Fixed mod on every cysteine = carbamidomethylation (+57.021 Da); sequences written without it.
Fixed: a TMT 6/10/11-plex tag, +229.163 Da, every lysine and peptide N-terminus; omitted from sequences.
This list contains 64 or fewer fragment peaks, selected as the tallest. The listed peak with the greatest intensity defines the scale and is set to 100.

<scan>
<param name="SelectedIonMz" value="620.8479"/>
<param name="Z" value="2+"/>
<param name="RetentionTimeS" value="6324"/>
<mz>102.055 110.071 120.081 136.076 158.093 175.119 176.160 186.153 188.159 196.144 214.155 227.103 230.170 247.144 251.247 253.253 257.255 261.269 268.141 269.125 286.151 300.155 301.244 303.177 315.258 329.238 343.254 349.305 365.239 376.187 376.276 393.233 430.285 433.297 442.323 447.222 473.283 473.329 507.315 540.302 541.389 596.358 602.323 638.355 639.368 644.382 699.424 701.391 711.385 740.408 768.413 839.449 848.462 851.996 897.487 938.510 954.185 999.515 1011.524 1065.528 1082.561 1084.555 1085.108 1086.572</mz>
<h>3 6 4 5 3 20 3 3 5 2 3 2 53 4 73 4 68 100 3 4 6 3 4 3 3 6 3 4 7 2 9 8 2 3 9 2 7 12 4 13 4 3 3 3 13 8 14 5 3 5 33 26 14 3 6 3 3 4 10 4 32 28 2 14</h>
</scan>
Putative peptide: YFVEAVQR
Conf.: 99%
Calculated monoisotopic mass: 1239.6815 Da | Precursor mass error: -0.2 ppm | Share of listed intensity explained: 33% | Bond coverage: 7 of 7 | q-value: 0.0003 | Organism: Mytilus galloprovincialis | Stretches of unproven order: none
Assigned peaks:
- 230.170: intact tag
- 768.413: b(4)
- 839.449: b(5)
- 175.119: y(1)
- 848.462: y(7)
- 540.302: b(2)
- 639.368: b(3)
- 393.233: b(1)
- 473.283: y(4)
- 365.239: a(1)
- 286.151: y(2)-NH3
- 136.076: imm Y
- 701.391: y(6)
- 120.081: imm F
- 938.510: b(6)
- 102.055: imm E
- 158.093: y(1)-NH3
- 602.323: y(5)
- 303.177: y(2)
- 300.155: int. VEA
- 447.222: int. FVEA
- 376.187: int. FVE

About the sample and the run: Source species: Mytilus galloprovincialis. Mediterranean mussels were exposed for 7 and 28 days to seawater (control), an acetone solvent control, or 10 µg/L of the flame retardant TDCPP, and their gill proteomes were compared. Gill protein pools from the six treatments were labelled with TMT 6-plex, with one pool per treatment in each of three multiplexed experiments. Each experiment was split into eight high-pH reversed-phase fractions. Recorded for this sample: run type: fraction series; material: gills; mixed conditions: control, solvent control (acetone) and TDCPP 10 µg/L at 7 and 28 days; extract: high pH reversed-phase peptide fraction; fraction: fraction 5. The proteins underwent trypsin digestion. MS used: LTQ Orbitrap Elite.